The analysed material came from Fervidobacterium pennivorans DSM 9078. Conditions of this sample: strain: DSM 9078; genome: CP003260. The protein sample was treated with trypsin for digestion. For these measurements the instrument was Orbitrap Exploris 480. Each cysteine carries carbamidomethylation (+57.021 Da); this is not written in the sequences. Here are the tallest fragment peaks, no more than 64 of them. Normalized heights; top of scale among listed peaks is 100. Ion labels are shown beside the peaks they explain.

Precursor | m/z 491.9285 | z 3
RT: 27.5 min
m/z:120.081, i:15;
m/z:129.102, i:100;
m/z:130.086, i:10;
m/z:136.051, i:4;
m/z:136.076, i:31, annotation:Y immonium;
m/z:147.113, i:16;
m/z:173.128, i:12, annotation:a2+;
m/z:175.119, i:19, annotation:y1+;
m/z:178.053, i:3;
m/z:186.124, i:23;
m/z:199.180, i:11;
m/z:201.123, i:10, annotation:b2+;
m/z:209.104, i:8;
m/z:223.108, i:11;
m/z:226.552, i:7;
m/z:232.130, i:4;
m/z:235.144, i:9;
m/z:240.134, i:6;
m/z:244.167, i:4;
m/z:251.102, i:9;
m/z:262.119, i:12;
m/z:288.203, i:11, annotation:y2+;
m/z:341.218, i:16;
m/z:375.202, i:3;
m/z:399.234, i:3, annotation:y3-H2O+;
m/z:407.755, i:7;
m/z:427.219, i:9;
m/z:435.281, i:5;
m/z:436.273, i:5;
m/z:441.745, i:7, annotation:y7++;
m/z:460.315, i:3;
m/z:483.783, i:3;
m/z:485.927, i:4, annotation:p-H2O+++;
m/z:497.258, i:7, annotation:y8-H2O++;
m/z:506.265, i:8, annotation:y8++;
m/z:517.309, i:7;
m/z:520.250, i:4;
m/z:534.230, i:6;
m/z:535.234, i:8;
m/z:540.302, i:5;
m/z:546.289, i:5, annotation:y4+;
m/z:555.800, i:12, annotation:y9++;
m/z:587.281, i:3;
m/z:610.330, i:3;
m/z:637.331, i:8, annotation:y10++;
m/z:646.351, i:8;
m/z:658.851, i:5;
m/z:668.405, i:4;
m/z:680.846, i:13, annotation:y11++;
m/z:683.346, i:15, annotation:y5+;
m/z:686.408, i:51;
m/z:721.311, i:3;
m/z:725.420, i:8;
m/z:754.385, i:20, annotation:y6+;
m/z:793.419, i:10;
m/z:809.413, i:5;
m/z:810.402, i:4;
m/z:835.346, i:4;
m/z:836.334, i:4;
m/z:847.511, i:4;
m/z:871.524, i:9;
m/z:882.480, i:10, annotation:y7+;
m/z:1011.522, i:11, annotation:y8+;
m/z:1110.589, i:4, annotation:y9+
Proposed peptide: LSYVEKAHEEIR
Reliability: very high
Mods: none
Chemical formula: C65H104N18O21
Mass error: +0.9 ppm
Intensity explained: 31%
Bond coverage: 10 of 11
Source protein: Zn-dependent protease-like protein (Ferpe_1908, H9UEL4)
Location: 120-131
Protein's organism: Fervidobacterium pennivorans
Observed mass: 1472.764 Da
Looks chimeric with: LGKPESLIK [z=2] - 147.113 = y1+, 460.315 = y4+, 686.408 = y6+, 725.420 = b7+, 871.524 = y8+